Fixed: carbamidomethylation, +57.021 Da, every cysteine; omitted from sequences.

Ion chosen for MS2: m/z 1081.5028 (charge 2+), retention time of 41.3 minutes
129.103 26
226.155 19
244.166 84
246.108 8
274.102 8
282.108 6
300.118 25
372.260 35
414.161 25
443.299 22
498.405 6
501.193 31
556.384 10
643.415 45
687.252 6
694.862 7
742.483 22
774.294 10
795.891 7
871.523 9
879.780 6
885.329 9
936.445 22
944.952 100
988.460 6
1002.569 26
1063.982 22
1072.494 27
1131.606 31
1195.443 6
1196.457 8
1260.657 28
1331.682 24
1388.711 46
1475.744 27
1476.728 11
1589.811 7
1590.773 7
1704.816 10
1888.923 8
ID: [Acetyl]-SGSPSDNSGAEEMEVSLAKPK
Probability correct: 0.99
Modified residues: acetylation on the N-terminus
Formula: C88H144N24O37S
Theoretical neutral mass: 2160.9845 Da
Matched intensity: 91%
Bonds covered: 17 of 20
Precursor neutral mass: 2160.991 Da
Order not fixed by the main ion series: S1-G2, P4-S5, P20-K21
Identified fragments: {"944.952": "y18^2+", "244.166": "y2", "1388.711": "y13", "643.415": "y6", "372.260": "y3", "1131.606": "y10", "501.193": "int. PSDNS", "1260.657": "y11", "1475.744": "y14", "1072.494": "parent-H2O^2+", "1002.569": "y9", "129.103": "y1-H2O", "414.161": "int. PSDN", "300.118": "int. PSD", "1331.682": "y12", "443.299": "y4", "936.445": "y18-NH3^2+", "742.483": "y7", "226.155": "y2-H2O", "1704.816": "y16", "556.384": "y5", "774.294": "b8", "871.523": "y8", "885.329": "b10-NH3", "246.108": "a3", "274.102": "b3", "1888.923": "y18", "1589.811": "y15", "694.862": "y13^2+", "988.460": "y19^2+", "282.108": "int. PSD-H2O", "687.252": "b7"}

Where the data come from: The sample was sourced from Homo sapiens. Digestion was done with trypsin. The fragments were produced by HCD.